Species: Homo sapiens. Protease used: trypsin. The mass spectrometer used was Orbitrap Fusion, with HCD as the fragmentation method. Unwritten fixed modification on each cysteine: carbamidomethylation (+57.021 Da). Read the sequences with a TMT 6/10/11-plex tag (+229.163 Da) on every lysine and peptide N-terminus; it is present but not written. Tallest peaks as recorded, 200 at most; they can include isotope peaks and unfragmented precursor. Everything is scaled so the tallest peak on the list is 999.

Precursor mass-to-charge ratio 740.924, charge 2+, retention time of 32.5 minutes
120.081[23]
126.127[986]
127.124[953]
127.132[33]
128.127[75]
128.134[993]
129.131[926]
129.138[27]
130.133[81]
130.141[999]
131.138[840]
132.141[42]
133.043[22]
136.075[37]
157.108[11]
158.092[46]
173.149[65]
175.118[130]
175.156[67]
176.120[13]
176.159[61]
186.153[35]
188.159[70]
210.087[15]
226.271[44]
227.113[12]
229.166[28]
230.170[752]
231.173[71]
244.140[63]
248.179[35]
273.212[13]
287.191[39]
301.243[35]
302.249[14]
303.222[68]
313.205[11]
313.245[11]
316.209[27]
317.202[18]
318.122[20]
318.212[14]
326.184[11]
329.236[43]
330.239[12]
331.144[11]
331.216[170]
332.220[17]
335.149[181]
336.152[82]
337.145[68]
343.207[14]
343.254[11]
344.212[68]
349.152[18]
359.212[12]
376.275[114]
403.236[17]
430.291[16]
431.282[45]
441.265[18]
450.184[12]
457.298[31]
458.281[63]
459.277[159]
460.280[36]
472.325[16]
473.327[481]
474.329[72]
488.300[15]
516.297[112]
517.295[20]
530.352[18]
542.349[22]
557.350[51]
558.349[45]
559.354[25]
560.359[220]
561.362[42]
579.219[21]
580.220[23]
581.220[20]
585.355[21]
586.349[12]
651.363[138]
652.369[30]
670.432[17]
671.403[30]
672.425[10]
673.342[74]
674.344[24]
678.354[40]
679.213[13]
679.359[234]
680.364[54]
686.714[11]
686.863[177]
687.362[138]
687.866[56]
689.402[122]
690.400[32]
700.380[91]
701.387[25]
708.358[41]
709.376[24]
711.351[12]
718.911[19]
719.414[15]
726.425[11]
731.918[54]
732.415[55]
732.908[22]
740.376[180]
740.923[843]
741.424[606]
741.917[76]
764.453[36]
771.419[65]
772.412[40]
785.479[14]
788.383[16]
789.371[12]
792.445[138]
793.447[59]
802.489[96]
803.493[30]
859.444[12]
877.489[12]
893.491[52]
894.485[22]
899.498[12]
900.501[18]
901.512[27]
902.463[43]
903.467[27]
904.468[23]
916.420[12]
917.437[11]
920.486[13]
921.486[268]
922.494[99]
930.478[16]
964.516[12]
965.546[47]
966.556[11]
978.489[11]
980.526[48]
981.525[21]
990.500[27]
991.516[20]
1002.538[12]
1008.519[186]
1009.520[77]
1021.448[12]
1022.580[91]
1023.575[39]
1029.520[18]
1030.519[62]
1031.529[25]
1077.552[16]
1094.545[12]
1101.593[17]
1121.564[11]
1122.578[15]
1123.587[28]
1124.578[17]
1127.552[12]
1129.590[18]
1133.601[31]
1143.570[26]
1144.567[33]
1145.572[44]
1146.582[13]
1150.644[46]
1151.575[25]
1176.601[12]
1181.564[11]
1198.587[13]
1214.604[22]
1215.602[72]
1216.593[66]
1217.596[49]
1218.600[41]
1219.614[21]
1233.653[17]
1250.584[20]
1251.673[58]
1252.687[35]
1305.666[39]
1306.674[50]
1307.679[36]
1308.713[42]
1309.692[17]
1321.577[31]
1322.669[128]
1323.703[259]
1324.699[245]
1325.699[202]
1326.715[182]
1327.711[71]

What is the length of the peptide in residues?
Its length is 9 residues.

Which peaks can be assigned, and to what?
376.275 = y1; 473.327 = y2; 560.359 = y3; 689.402 = y4; 802.489 = y5; 965.546 = y6; 1022.580 = y7; 331.216 = b1; 459.277 = b2; 516.297 = b3; 679.359 = b4; 792.445 = b5; 921.486 = b6; 1008.519 = b7; 542.349 = y3-H2O; 1133.601 = y8-NH3; 441.265 = b2-H2O; 990.500 = b7-H2O; 303.222 = a1; 431.282 = a2; 488.300 = a3; 651.363 = a4; 764.453 = a5; 893.491 = a6; 980.526 = a7; 731.918 = p-H2O++; 732.415 = p-NH3++; 740.923 = p++; 349.152 = int QGY; 136.075 = immonium Y; 230.170 = cleaved tag; 126.127 = tag reporter; 127.124 = tag reporter; 127.132 = tag reporter; 128.127 = tag reporter; 128.134 = tag reporter; 129.131 = tag reporter; 129.138 = tag reporter; 130.133 = tag reporter; 130.141 = tag reporter; 131.138 = tag reporter; 132.141 = tag reporter isotope; 231.173 = cleaved tag isotope; 332.220 = b1 isotope; 460.280 = b2 isotope; 474.329 = y2 isotope; 517.295 = b3 isotope; 561.362 = y3 isotope; 652.369 = a4 isotope; 680.364 = b4 isotope; 690.400 = y4 isotope; 741.424 = p++ isotope; 793.447 = b5 isotope; 803.493 = y5 isotope; 922.494 = b6 isotope; 966.556 = y6 isotope; 981.525 = a7 isotope; 1009.520 = b7 isotope; 1023.575 = y7 isotope

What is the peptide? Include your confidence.
TQGYLESPK (confidence 99%)

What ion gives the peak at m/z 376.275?
The signal at m/z 376.275 corresponds to y1, namely the last residue (K), charge 1+.